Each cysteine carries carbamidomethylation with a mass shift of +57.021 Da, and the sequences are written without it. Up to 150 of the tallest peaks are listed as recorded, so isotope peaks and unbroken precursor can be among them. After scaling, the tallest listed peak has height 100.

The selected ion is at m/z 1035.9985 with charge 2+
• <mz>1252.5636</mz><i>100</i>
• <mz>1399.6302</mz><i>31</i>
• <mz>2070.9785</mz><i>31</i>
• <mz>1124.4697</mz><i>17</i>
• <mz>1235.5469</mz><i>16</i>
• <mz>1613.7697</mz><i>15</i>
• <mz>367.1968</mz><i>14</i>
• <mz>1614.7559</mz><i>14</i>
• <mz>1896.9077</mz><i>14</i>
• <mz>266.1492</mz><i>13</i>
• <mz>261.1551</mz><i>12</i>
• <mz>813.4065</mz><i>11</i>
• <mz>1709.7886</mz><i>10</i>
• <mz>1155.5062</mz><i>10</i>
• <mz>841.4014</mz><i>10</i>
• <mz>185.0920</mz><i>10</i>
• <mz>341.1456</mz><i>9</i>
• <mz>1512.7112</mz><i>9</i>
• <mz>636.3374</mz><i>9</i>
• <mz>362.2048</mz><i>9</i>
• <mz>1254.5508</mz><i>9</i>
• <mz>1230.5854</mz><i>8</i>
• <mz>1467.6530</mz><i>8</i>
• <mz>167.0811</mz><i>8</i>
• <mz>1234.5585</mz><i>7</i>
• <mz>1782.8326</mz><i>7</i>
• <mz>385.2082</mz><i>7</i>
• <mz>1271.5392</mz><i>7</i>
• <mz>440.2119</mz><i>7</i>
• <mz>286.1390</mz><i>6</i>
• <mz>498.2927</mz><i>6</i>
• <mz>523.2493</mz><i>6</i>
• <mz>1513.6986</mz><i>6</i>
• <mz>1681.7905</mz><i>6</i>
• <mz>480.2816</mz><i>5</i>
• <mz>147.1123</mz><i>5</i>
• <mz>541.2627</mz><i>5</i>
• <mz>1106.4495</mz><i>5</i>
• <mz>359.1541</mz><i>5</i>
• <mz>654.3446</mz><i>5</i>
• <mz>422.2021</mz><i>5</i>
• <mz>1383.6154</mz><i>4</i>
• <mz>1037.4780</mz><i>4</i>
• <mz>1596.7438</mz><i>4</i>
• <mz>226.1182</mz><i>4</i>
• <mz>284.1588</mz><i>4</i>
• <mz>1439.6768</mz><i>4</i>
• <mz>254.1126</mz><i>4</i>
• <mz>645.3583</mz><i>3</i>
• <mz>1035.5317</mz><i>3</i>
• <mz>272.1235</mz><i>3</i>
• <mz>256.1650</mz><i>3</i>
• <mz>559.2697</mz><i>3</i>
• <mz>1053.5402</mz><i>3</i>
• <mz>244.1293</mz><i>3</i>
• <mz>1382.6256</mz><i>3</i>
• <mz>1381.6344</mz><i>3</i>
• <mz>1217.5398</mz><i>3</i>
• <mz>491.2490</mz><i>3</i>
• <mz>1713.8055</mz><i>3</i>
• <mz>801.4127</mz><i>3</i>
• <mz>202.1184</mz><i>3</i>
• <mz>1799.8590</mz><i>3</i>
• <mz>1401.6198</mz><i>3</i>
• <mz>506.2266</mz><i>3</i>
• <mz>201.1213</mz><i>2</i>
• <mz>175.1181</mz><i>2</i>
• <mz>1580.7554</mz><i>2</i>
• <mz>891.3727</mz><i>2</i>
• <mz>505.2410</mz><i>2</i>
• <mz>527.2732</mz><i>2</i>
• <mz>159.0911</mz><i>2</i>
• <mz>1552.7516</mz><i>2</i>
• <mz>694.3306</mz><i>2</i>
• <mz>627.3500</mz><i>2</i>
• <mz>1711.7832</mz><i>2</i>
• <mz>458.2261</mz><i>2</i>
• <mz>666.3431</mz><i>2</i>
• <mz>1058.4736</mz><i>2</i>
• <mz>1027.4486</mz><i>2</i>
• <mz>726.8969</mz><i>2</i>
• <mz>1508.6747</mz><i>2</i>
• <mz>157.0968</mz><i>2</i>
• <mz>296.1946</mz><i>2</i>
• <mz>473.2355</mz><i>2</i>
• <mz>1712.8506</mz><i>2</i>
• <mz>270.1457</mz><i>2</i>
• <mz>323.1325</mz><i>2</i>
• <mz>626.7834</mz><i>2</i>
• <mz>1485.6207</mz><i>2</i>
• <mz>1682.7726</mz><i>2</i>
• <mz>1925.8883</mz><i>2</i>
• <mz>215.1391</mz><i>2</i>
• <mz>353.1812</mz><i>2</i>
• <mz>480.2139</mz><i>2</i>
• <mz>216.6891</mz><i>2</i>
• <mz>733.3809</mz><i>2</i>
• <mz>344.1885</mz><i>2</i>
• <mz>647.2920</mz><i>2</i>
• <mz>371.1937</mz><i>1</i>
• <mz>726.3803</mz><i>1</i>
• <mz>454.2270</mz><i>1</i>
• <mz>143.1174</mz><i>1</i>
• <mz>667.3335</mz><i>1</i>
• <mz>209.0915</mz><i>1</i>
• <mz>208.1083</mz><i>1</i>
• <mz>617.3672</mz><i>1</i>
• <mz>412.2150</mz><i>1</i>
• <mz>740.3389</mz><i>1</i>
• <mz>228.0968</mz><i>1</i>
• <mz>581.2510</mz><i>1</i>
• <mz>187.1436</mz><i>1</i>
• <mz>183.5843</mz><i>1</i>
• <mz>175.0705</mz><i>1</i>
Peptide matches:
1. SSPSVTLFPPSSEELETNK with a sodium ion in place of a proton (+21.982 Da); the site is not settled (confidence 90%)
Peak labels: 147.1123 is y1 | 261.1551 is y2 | 362.2048 is y3 | 491.2490 is y4 | 733.3809 is y6 | 1058.4736 is y9 | 1155.5062 is y10 | 1252.5636 is y11 | 626.7834 is y11++ | 1399.6302 is y12 | 1512.7112 is y13 | 1613.7697 is y14 | 1712.8506 is y15 | 1799.8590 is y16 | 1896.9077 is y17 | 175.0705 is b2 | 272.1235 is b3 | 359.1541 is b4 | 458.2261 is b5 | 559.2697 is b6 | 1467.6530 is b14 | 1580.7554 is b15 | 1709.7886 is b16 | 344.1885 is y3-H2O | 473.2355 is y4-H2O | 1234.5585 is y11-H2O | 1235.5469 is y11-NH3 | 1381.6344 is y12-H2O | 1382.6256 is y12-NH3 | 1596.7438 is y14-NH3 | 1782.8326 is y16-NH3 | 254.1126 is b3-H2O | 341.1456 is b4-H2O | 440.2119 is b5-H2O | 541.2627 is b6-H2O | 654.3446 is b7-H2O | 801.4127 is b8-H2O | 244.1293 is a3 | 1552.7516 is a15 | 1681.7905 is a16 | 2070.9785 is parent | 157.0968 is internal SP-CO | 167.0811 is internal SP-H2O | 185.0920 is internal SP | 187.1436 is internal TL-CO | 201.1213 is internal VT | 215.1391 is internal TL | 266.1492 is internal PSV-H2O | 284.1588 is internal PSV | 371.1937 is internal SPSV | 385.2082 is internal PSVT | 498.2927 is internal PSVTL | 645.3583 is internal PSVTLF

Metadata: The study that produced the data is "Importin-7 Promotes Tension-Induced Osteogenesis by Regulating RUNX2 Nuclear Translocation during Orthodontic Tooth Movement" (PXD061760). This sample is of Rattus norvegicus origin. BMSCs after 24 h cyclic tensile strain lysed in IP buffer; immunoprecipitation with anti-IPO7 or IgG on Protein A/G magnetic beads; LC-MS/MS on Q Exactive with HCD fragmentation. Experimental condition: material: bone marrow mesenchymal stem cells (lysate); pull-down: anti-IPO7 antibody; extract: immunoprecipitate. Protein cleavage by trypsin. The instrument was Q Exactive. Charge deconvolution was applied to those fragments whose charge was readable.